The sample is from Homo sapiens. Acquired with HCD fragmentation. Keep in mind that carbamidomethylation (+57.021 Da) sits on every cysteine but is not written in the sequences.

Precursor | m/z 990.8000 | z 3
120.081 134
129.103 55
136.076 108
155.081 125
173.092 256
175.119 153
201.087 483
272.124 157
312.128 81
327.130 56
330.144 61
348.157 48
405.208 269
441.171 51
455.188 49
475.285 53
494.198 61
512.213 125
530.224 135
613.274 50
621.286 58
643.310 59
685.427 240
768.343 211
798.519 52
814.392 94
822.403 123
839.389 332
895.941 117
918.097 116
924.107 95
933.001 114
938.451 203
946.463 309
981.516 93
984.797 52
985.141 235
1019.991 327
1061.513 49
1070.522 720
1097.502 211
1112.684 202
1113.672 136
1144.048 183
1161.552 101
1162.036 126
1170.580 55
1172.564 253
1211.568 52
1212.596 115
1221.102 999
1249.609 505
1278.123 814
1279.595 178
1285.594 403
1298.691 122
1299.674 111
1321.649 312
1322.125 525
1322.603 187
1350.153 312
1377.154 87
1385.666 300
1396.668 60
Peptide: AEAGSGGPGFTFTFRSPEEVFREFFGSG [probable, 90%]
Mods: none | Protein match: DnaJ homolog subfamily B member 2 (DNAJB2, P25686) | Precursor neutral mass: 2969.378 Da | Residues whose order the peaks leave open: A1-E2, R15-G28
Explained peaks: 120.081 = imm(F), 155.081 = internal GP, 173.092 = a2, 201.087 = b2, 272.124 = b3, 455.188 = b6-H2O, 512.213 = b7-H2O, 530.224 = b7, 643.310 = y11-H2O²⁺, 822.403 = y14²⁺, 895.941 = y15²⁺, 924.107 = y26³⁺, 946.463 = y16²⁺, 984.797 = parent-H2O³⁺, 985.141 = parent-NH3³⁺, 1019.991 = y17²⁺, 1061.513 = y18-H2O²⁺, 1070.522 = y18²⁺, 1144.048 = y19²⁺, 1172.564 = y20²⁺, 1212.596 = y21-NH3²⁺, 1221.102 = y21²⁺, 1249.609 = y22²⁺, 1278.123 = y23²⁺, 1285.594 = y11-H2O, 1321.649 = y24²⁺, 1350.153 = y25²⁺, 1377.154 = y26-NH3²⁺, 1385.666 = y26²⁺